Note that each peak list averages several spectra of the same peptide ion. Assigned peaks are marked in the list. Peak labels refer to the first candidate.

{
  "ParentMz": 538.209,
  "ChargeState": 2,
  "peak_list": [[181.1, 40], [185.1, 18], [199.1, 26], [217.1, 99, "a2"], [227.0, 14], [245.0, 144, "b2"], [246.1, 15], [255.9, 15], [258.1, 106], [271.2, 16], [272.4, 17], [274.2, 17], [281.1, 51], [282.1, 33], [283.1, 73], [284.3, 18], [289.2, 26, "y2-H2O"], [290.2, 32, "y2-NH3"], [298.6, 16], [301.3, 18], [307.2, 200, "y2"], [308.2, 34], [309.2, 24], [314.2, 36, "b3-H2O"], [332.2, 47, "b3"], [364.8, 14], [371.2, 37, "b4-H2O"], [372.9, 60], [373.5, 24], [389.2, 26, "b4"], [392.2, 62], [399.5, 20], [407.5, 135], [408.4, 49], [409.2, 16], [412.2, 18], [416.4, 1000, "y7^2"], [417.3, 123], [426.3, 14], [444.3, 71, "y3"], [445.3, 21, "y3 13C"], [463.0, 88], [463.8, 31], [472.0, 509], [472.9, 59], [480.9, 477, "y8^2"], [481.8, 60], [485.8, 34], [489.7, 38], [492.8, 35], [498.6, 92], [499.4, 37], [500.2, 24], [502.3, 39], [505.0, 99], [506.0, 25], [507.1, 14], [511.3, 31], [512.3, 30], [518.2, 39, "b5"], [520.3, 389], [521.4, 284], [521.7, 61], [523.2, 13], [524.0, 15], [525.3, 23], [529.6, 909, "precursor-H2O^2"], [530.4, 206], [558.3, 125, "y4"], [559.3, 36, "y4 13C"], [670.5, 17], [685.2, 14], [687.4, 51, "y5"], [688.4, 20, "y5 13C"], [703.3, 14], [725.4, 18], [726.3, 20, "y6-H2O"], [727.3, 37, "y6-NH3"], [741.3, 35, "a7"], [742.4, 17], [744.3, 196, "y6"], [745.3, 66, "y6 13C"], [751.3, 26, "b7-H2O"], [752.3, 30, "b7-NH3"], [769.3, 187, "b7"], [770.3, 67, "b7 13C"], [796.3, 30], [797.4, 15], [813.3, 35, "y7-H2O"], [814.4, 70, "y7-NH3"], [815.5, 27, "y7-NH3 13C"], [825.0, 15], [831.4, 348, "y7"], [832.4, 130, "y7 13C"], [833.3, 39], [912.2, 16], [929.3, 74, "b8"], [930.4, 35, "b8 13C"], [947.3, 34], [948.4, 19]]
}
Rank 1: DESGENHC[+57.0215]K
Confidence in the match: 99%
From protein: Riboflavin-binding protein (P02752)

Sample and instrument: The sample under study is from Gallus gallus. Ion dissociation was performed by CID. Fragments were measured at unit resolution, so match them within 0.5 m/z.